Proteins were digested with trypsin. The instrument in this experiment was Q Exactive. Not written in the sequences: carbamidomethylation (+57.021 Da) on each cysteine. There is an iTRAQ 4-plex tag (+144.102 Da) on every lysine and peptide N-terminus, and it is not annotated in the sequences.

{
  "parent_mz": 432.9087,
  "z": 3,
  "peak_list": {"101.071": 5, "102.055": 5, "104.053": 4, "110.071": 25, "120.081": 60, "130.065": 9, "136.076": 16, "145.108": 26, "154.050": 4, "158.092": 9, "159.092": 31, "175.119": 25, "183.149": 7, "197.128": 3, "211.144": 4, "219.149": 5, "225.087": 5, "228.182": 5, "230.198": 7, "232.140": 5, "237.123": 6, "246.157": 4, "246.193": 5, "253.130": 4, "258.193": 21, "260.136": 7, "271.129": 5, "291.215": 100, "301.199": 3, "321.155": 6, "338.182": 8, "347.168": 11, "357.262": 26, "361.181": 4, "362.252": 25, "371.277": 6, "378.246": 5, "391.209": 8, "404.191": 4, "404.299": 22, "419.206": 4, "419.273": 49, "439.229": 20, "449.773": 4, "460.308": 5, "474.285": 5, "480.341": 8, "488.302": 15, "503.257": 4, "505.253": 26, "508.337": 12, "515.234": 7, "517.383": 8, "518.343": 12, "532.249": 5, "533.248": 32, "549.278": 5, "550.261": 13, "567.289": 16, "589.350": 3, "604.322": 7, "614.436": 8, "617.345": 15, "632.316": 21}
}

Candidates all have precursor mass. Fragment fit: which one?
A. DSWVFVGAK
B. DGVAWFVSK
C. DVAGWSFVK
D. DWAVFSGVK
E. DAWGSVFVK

Best fit: A

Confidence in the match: 99%
Assigned peaks: imm F 120.081, cleaved tag 145.108, imm W 159.092, a1 232.140, b1 260.136, y1 291.215, b2 347.168, y2 362.252, y3 419.273, a3 505.253, b3-H2O 515.234, y4 518.343, b3 533.248, a4 604.322, b4 632.316